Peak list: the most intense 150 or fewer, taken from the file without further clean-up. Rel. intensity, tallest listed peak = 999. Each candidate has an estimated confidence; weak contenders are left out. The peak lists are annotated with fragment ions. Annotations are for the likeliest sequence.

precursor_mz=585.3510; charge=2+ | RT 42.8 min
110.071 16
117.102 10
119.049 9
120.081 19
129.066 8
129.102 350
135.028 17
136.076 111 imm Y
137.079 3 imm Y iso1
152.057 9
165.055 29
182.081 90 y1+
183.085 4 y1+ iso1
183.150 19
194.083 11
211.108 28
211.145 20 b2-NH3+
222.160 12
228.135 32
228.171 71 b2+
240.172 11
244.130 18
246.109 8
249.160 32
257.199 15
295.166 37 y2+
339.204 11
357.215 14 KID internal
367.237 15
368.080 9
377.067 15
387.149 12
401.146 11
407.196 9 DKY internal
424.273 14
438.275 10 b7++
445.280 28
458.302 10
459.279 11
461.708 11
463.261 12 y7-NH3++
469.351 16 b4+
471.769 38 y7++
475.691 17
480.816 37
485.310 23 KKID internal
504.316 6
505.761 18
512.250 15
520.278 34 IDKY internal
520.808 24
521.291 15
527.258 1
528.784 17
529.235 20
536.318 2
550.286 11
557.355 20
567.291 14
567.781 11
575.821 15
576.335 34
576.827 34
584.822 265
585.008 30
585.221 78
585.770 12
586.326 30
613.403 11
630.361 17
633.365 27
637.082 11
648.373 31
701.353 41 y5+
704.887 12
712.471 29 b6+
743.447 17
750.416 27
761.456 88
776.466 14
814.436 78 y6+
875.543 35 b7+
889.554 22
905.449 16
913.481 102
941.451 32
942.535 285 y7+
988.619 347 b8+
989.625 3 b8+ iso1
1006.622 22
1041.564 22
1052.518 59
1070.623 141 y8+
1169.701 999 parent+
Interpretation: VKKIDKYLY
Estimated confidence: near certain, 99%
Could also be: -
Elemental formula: C57H92N12O14
Calculated monoisotopic mass: 1168.6856 Da
Explained intensity: 54%
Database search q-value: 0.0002
Source protein: Hexokinase-1 (HK1, P19367)
Organism: Homo sapiens

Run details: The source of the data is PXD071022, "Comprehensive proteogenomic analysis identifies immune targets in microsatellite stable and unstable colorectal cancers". The origin of the sample is Homo sapiens. Experimental condition: material: primary tumor tissue (colon); clinical group: colorectal adenocarcinoma; extract: HLA class I peptides (W6/32 immunoprecipitation). Keep in mind that nobody digested this sample with a protease before measuring it. The mass spectrometer used for acquisition was Orbitrap Ascend.